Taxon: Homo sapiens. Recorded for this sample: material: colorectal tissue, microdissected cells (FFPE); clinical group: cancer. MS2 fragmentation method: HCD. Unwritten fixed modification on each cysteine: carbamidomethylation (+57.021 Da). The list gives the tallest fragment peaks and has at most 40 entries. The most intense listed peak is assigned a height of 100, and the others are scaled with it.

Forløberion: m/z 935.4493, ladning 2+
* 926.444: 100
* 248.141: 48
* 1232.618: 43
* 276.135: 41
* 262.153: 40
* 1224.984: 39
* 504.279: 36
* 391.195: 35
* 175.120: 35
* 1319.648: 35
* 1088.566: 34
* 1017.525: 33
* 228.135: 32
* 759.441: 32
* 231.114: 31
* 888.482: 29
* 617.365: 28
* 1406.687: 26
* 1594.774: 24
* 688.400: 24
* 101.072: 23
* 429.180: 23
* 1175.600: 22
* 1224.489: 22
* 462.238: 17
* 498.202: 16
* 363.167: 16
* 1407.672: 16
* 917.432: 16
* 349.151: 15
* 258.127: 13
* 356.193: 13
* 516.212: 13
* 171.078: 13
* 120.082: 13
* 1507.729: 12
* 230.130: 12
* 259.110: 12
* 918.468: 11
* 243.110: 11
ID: QFSTSSGSAEEAALLESR
Conf.: 0.99
Modified residues: none
Elemental formula: C77H124N22O32
Theoretical neutral mass: 1868.8752 Da
Error: +4.7 ppm
Source protein: Meprin A subunit alpha (MEP1A, Q16819)
Measured neutral mass: 1868.884 Da
Residues the ladder does not order: Q1-F2
Fragment matches: a1 101.072; imm F 120.082; y1 175.120; a2 248.141; b2-H2O 258.127; b2-NH3 259.110; y2 262.153; b2 276.135; b3 363.167; y3 391.195; y4 504.279; y5 617.365; y6 688.400; y7 759.441; y8 888.482; prec-H2O++ 926.444; y9 1017.525; y10 1088.566; y11 1175.600; y12 1232.618; y13 1319.648; y14 1406.687; y15 1507.729; y16 1594.774